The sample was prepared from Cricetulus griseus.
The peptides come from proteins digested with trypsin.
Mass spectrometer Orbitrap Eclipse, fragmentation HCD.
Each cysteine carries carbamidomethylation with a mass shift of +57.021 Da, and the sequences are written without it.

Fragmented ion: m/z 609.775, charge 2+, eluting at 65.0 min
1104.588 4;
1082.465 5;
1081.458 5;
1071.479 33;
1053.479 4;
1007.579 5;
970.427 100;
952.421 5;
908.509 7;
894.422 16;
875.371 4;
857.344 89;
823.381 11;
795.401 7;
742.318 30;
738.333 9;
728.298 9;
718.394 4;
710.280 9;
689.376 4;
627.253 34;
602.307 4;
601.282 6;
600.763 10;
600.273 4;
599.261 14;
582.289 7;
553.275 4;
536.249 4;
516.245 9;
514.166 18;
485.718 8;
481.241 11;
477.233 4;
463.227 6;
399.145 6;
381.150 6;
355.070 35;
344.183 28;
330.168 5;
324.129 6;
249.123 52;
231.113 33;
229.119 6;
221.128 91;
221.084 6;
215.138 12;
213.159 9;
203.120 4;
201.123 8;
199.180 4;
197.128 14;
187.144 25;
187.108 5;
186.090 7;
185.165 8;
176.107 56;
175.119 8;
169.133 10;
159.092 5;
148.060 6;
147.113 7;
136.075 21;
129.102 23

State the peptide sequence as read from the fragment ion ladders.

Precursor neutral mass is 1217.535 Da (m/z 609.775, charge state 2+).

y ions read from the C-terminal end; the starting point is water plus a proton (19.018):
y1 148.060: +129.042 = E
y3 344.183: +196.123 = a gap that fits P + V (order open)
y4 481.241: +137.058 = H
y5 582.289: +101.048 = T
y6 742.318: +160.029 = C(+57.02)
y7 857.344: +115.026 = D
y8 970.427: +113.083 = L/I
The whole peptide (MH+) lies 248.12 above the last y ion, matching a gap that fits F + T (order open)

Start at 1.007 (a proton) and follow the b series from the N-terminus:
b2 249.123: +248.116 = a gap that fits F + T (order open)
b4 477.233: +228.110 = a gap that fits D + L/I, or E + V, or M + P (order open)
b? 875.371: +398.138 = an unassigned stretch
From the final b ion to the full peptide (MH+, water subtracted): 325.16 = an unassigned stretch

Combined: [248.116]LDCTH[196.123]E. These steps give only the mass of each gap. Leu and Ile weigh the same, so both are written L.

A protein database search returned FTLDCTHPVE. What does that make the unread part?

The gap of 248.116 is FT, calculated 248.116.
The gap of 196.123 is PV, calculated 196.121.
The whole peptide comes to 1217.539 Da, against 1217.535 measured.

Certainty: 0.99
Fragment matches: 148.06 y_1 +E | 344.18 y_3 +PV | 481.24 y_4 +H | 582.29 y_5 +T | 742.32 y_6 +C | 857.34 y_7 +D | 970.43 y_8 +L | 485.72 y_8²⁺ | 249.12 b_2 +FT | 477.23 b_4 +LD | 875.37 b_7 +CTH | 536.25 b_9²⁺ +PV | 229.12 y_2-H2O | 463.23 y_4-H2O | 952.42 y_8-H2O | 231.11 b_2-H2O | 1053.48 b_9-H2O | 221.13 a_2 | 169.13 internal PV-CO | 187.14 internal TL-CO | 197.13 internal PV | 215.14 internal TL | 330.17 internal TLD | 399.15 internal CTH